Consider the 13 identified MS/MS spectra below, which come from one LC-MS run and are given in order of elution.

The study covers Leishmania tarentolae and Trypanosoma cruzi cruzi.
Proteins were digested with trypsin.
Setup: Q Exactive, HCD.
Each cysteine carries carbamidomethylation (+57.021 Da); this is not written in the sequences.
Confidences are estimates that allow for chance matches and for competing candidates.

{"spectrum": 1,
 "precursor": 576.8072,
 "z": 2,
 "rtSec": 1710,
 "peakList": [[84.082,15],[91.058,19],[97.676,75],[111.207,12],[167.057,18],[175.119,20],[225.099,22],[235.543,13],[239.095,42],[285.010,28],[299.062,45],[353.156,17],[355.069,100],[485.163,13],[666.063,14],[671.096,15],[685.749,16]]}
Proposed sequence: SHQLRGPMAR (good)
Identified fragments: y1 at 175.12, b2 at 225.10, b3 at 353.16

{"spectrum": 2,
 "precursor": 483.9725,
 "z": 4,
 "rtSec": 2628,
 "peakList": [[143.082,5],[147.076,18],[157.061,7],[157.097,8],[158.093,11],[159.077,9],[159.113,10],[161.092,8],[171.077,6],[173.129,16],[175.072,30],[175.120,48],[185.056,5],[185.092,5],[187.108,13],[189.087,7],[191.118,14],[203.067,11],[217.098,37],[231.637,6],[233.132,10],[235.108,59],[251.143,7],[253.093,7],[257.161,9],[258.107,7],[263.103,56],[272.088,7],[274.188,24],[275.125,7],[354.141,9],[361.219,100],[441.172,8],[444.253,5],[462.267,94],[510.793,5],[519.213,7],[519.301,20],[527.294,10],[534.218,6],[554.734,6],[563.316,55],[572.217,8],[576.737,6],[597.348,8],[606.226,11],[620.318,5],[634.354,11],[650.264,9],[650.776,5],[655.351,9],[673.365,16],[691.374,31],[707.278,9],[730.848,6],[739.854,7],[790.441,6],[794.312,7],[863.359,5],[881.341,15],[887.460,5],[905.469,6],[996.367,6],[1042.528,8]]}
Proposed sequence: FDSSTSEHHDVGATTSVR (firm)
Identified fragments: int. SS-CO at 147.08, int. SS-H2O at 157.06, int. VG at 157.10, y1-NH3 at 158.09, int. SV-CO at 159.11, int. ST-CO at 161.09, int. ST-H2O at 171.08, int. SS at 175.07, y1 at 175.12, int. DS-H2O at 185.06, int. SV at 187.11, int. ST at 189.09, int. DS at 203.07, y4^2 at 231.64, a2 at 235.11, int. HD at 253.09, y2-NH3 at 257.16, b2 at 263.10, y2 at 274.19, int. HH at 275.13, int. SEH at 354.14, y3 at 361.22, y4-H2O at 444.25, y4 at 462.27, y5 at 563.32, b10^2 at 572.22, y6 at 634.35, b12^2 at 650.26, y7-H2O at 673.37, y7 at 691.37, y14-H2O^2 at 739.85, y8 at 790.44, y9-H2O at 887.46, y9 at 905.47, y10 at 1042.53

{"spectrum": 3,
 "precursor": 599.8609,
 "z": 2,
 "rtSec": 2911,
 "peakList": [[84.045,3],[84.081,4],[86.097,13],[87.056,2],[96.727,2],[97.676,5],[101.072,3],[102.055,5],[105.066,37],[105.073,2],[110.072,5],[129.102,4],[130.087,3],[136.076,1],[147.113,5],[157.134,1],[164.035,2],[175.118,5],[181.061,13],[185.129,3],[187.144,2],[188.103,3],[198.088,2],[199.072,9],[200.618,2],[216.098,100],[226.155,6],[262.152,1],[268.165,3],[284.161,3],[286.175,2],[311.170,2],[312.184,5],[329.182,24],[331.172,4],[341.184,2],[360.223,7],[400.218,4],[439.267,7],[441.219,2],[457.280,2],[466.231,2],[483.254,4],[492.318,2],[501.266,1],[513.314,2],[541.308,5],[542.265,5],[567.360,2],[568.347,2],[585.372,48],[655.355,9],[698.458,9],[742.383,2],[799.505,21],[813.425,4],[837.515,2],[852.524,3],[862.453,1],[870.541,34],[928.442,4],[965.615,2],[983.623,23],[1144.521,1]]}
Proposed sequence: SQLATIPKGGVK (firm)
Identified fragments: imm Q-NH3 at 84.05, imm K-NH3 at 84.08, imm L/I at 86.10, imm Q at 101.07, y1-H2O at 129.10, y1-NH3 at 130.09, y1 at 147.11, int. LA-CO at 157.13, int. LA at 185.13, a2 at 188.10, b2-H2O at 198.09, b2-NH3 at 199.07, b2 at 216.10, int. PK at 226.16, y3-NH3 at 286.18, b3-H2O at 311.17, b3 at 329.18, y4 at 360.22, b4 at 400.22, int. PKGGV at 439.27, b5-H2O at 483.25, y10^2 at 492.32, b5 at 501.27, y6-NH3 at 568.35, y6 at 585.37, y7 at 698.46, y8 at 799.51, y9-H2O at 852.52, y9 at 870.54, y10-H2O at 965.62, y10 at 983.62
Further peaks fit a co-eluting peptide: RSSPLNSEDGTITEHR/3 at m/z 600.29, with y1 at 175.12, b3 at 331.17, y3 at 441.22, b5 at 541.31, y4 at 542.27, b6 at 655.36, b7 at 742.38, y7 at 813.43, y8 at 928.44, b11 at 1144.52

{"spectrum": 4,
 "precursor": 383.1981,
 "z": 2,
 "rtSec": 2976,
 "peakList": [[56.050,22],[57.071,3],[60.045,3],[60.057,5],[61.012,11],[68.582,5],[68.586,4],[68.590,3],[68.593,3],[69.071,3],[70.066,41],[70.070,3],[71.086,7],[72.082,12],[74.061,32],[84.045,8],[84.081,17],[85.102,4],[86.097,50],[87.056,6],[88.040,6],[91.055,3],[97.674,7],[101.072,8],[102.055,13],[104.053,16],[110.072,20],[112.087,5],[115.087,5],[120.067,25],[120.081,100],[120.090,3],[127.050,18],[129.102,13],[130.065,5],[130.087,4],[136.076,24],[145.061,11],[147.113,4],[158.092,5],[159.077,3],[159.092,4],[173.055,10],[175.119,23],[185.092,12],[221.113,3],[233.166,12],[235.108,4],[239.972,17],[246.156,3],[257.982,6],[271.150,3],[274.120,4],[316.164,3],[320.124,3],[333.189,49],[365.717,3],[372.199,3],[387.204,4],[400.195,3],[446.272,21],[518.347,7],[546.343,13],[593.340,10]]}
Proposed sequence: GDFISAR (firm)
Identified fragments: imm S at 60.05, imm L/I at 86.10, imm D at 88.04, imm R-NH3 at 112.09, imm F at 120.08, a2 at 145.06, y1-NH3 at 158.09, b2 at 173.06, y1 at 175.12, y2 at 246.16, y3-NH3 at 316.16, b3 at 320.12, y3 at 333.19, y4 at 446.27, y5 at 593.34

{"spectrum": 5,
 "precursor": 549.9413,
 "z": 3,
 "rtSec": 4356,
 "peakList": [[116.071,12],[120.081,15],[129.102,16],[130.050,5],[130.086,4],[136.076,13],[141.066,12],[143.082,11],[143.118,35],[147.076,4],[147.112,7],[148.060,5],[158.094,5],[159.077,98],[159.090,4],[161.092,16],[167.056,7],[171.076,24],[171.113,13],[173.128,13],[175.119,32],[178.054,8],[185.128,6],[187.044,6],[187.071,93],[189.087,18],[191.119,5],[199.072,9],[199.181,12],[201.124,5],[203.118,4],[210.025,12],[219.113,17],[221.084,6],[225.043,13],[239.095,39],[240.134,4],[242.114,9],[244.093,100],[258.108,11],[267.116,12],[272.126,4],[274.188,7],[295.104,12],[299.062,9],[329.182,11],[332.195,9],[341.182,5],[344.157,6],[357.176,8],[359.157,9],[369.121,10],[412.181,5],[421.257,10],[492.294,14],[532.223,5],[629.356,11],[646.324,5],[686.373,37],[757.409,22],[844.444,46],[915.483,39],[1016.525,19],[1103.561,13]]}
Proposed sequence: DAGLSTSTASAGHAFVR (firm)
Identified fragments: imm F at 120.08, int. GL-CO at 143.12, y1-NH3 at 158.09, a2 at 159.08, int. ST-CO at 161.09, int. ST-H2O at 171.08, int. GL at 171.11, int. LS-CO at 173.13, y1 at 175.12, b2 at 187.07, int. ST at 189.09, int. AF-CO at 191.12, int. LS at 201.12, int. AF at 219.11, b3 at 244.09, y2 at 274.19, a4 at 329.18, b4 at 357.18, y3 at 421.26, y4 at 492.29, y5 at 629.36, y13^2 at 646.32, y6 at 686.37, y7 at 757.41, y8 at 844.44, y9 at 915.48, y10 at 1016.53, y11 at 1103.56

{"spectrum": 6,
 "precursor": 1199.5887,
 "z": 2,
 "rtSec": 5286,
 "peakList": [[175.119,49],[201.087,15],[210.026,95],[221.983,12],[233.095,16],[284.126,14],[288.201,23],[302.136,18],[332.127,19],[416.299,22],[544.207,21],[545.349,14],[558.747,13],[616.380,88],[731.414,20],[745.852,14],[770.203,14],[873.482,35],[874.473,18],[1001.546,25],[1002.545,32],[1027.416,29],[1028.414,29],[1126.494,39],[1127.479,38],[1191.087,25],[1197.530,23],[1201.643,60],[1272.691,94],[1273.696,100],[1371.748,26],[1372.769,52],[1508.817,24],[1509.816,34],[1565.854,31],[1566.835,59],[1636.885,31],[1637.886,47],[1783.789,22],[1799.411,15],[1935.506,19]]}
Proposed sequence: EMAETAEAGHVASLQAADAEKLR (firm)
Identified fragments: y1 at 175.12, int. AE at 201.09, a2 at 233.10, int. AET-H2O at 284.13, y2 at 288.20, int. AET at 302.14, b3 at 332.13, y3 at 416.30, b5-H2O at 544.21, y4 at 545.35, y5 at 616.38, y6 at 731.41, y8 at 873.48, y17-H2O^2 at 874.47, y9 at 1001.55, b10 at 1027.42, b10 iso1 at 1028.41, b11 at 1126.49, prec-NH3^2 at 1191.09, b12 at 1197.53, y11 at 1201.64, y12 at 1272.69, y12 iso1 at 1273.70, y13 at 1371.75, y14 at 1508.82, y14 iso1 at 1509.82, y15 at 1565.85, y16 at 1636.89, y16 iso1 at 1637.89

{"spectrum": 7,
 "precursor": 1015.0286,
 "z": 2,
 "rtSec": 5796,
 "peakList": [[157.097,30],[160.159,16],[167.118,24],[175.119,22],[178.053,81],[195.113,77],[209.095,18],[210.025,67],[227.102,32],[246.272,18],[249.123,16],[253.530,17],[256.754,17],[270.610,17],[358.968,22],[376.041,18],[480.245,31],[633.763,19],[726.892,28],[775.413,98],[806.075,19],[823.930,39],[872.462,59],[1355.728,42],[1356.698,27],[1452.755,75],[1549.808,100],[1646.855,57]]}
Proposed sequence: GVEPPPPPPAGGVSAFTPAQR (good)
Identified fragments: b2 at 157.10, int. PP-CO at 167.12, y1 at 175.12, int. PP at 195.11, int. EP at 227.10, int. FT at 249.12, b5 at 480.25, y15^2 at 726.89, y16^2 at 775.41, y17^2 at 823.93, y18^2 at 872.46, y14 at 1355.73, y15 at 1452.76, y16 at 1549.81, y17 at 1646.86

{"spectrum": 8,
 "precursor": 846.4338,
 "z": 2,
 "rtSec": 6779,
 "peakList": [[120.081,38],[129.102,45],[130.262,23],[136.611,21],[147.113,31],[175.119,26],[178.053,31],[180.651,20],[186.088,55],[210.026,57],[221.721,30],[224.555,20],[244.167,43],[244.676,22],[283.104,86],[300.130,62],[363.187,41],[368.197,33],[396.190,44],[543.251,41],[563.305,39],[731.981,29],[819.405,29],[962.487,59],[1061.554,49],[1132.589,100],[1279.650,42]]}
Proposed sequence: QGNLFAVANDVTVSEK (firm)
Identified fragments: imm F at 120.08, y1-H2O at 129.10, y1 at 147.11, b2 at 186.09, b3-NH3 at 283.10, b3 at 300.13, y3 at 363.19, b4-NH3 at 396.19, b5-NH3 at 543.25, y5 at 563.31, y9 at 962.49, y10 at 1061.55, y11 at 1132.59, y12 at 1279.65

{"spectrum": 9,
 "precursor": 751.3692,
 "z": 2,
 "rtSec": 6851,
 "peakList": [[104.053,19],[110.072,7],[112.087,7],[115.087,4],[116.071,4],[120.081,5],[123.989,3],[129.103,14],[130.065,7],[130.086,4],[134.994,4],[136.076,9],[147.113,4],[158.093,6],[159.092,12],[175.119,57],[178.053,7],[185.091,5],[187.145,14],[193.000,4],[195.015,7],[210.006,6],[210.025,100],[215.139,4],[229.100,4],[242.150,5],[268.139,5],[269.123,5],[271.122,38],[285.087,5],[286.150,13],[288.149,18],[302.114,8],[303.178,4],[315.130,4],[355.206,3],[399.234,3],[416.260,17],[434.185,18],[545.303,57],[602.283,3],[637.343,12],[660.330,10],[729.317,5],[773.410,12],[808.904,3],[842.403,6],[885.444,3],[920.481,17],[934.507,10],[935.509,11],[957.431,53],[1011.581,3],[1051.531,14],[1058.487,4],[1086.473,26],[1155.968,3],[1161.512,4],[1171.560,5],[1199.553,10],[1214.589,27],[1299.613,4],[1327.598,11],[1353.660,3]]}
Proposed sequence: MRYMFIDELQR (firm)
Identified fragments: imm M at 104.05, imm R-NH3 at 112.09, imm F at 120.08, imm Y at 136.08, y1-NH3 at 158.09, y1 at 175.12, int. LQ at 242.15, b2-NH3 at 271.12, y2-NH3 at 286.15, b2 at 288.15, y2 at 303.18, y3-NH3 at 399.23, y3 at 416.26, b3-NH3 at 434.19, y4 at 545.30, y5 at 660.33, b5 at 729.32, y6 at 773.41, b6 at 842.40, y7 at 920.48, b7 at 957.43, y8 at 1051.53, b8 at 1086.47, a9 at 1171.56, b9 at 1199.55, y9 at 1214.59, a10 at 1299.61, b10 at 1327.60, y10-NH3 at 1353.66

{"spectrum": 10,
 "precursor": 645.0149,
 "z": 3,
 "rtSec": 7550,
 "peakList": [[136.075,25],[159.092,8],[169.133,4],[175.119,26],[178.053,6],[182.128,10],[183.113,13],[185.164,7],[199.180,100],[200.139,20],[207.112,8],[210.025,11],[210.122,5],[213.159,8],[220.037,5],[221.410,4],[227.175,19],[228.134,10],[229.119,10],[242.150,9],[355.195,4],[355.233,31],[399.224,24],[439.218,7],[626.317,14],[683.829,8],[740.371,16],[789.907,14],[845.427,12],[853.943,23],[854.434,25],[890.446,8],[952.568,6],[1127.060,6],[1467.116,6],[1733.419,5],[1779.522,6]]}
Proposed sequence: LIQVLDASWGSSTMLRR (good)
Identified fragments: imm W at 159.09, y1 at 175.12, int. VL-CO at 185.16, a2 at 199.18, int. QV-CO at 200.14, int. VL at 213.16, b2 at 227.18, int. QV at 228.13, int. LD at 229.12, int. IQ at 242.15, b3 at 355.23, int. VLDA at 399.22, y11^2 at 626.32, y12^2 at 683.83, y13^2 at 740.37, y14^2 at 789.91, y15-NH3^2 at 845.43, y15^2 at 853.94, y8-NH3 at 890.45

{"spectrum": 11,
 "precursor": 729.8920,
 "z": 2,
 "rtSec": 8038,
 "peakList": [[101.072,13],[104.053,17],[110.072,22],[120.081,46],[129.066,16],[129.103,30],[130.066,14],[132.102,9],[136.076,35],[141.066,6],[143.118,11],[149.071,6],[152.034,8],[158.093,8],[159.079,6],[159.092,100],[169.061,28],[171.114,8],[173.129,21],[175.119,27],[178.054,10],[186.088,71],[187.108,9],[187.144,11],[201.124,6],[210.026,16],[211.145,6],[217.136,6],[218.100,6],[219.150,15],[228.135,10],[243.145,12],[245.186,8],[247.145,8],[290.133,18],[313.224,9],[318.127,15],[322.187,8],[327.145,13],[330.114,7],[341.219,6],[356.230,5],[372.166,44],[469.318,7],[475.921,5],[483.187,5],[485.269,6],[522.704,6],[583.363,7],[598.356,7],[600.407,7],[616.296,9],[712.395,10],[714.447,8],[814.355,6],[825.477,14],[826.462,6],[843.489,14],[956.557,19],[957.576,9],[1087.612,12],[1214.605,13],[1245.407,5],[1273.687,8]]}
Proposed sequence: GQWMLENKLGGII (firm)
Identified fragments: imm Q at 101.07, imm M at 104.05, y1 at 132.10, int. LG-CO at 143.12, a2 at 158.09, imm W at 159.09, b2-NH3 at 169.06, int. LG at 171.11, b2 at 186.09, int. LGG at 228.14, int. NK at 243.15, y2 at 245.19, int. WM-CO at 290.13, int. WM at 318.13, y4-H2O at 341.22, int. NKL at 356.23, b3 at 372.17, int. LENK at 485.27, y6 at 600.41, b5 at 616.30, y7 at 714.45, y8-H2O at 825.48, y8-NH3 at 826.46, y8 at 843.49, y10 at 1087.61, b11 at 1214.61, y11 at 1273.69

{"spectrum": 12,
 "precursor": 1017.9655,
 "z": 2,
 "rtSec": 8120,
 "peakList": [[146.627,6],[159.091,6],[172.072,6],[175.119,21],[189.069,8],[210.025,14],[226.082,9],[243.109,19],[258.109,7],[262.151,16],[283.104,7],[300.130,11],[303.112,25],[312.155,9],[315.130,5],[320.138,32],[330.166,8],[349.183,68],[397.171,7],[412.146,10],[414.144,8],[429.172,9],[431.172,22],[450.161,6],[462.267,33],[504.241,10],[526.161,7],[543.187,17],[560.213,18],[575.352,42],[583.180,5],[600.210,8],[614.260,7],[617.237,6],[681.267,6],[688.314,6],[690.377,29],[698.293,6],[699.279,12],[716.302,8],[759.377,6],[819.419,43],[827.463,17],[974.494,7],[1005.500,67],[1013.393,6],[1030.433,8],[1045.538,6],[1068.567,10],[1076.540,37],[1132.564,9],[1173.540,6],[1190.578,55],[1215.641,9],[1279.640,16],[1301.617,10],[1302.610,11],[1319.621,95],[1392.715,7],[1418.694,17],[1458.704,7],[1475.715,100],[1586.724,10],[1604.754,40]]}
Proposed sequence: MGNQEGVENAWEDLLSSR (firm)
Identified fragments: imm W at 159.09, int. GN at 172.07, y1 at 175.12, b2 at 189.07, int. NQ at 243.11, int. QE at 258.11, y2 at 262.15, int. GNQ at 300.13, b3 at 303.11, int. QEG at 315.13, y3 at 349.18, b4-NH3 at 414.14, int. GNQE at 429.17, b4 at 431.17, y4 at 462.27, b5-NH3 at 543.19, b5 at 560.21, y5 at 575.35, b6-NH3 at 600.21, b6 at 617.24, y6 at 690.38, b7-H2O at 698.29, b7-NH3 at 699.28, b7 at 716.30, y7 at 819.42, y8 at 1005.50, b10-NH3 at 1013.39, b10 at 1030.43, y9 at 1076.54, y10 at 1190.58, y11-H2O at 1301.62, y11-H2O iso1 at 1302.61, y11 at 1319.62, y12 at 1418.69, y13 at 1475.72, y14 at 1604.75

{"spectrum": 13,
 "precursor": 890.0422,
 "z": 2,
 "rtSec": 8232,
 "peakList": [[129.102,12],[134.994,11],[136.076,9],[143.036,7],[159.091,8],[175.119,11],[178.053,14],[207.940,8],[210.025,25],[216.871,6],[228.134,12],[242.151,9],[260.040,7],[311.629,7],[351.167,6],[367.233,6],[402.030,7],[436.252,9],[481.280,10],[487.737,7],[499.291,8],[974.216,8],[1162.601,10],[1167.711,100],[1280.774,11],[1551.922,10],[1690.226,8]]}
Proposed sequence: QVASLLPPSTLALVLTR (good)
Identified fragments: y1 at 175.12, b2 at 228.13, b5-H2O at 481.28, b5 at 499.29, y11 at 1167.71, y12 at 1280.77, y15 at 1551.92